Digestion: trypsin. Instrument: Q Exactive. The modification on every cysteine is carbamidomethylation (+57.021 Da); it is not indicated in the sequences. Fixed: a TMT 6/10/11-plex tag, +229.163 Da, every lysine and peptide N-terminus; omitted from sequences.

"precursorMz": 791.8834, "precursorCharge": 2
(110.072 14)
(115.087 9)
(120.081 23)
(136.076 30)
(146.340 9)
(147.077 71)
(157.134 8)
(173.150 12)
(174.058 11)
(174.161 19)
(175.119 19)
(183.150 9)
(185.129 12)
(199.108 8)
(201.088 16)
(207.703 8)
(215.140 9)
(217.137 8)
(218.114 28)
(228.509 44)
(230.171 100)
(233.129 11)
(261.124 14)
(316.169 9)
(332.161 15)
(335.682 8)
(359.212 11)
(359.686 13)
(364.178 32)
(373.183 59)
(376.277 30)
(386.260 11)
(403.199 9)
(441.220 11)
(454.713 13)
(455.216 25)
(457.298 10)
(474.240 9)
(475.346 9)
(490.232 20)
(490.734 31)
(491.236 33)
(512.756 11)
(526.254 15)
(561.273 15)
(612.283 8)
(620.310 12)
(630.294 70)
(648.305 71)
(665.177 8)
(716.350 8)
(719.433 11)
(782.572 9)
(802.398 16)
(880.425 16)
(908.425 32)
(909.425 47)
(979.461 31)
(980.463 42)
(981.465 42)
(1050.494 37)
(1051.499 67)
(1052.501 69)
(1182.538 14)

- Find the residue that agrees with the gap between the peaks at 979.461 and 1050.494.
  The two peaks differ by 71.033; this matches alanine (A), residue mass 71.037.

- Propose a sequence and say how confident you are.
  * DESSPYAAMLAAQ: 0.98

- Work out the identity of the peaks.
  230.17 intact tag; 147.08 y1; 648.31 b4; 630.29 b4-H2O; 1050.49 b8; 908.43 b6; 979.46 b7; 136.08 imm Y; 218.11 y2; 201.09 y2-NH3; 880.43 a6; 332.16 internal-PYA; 561.27 b3; 620.31 a4; 316.17 internal-AML; 403.20 internal-PYAA; 474.24 b2

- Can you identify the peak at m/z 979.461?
  The ion b7 gives the peak at m/z 979.461; it corresponds to the first 7 residues (DESSPYA), charge 1+.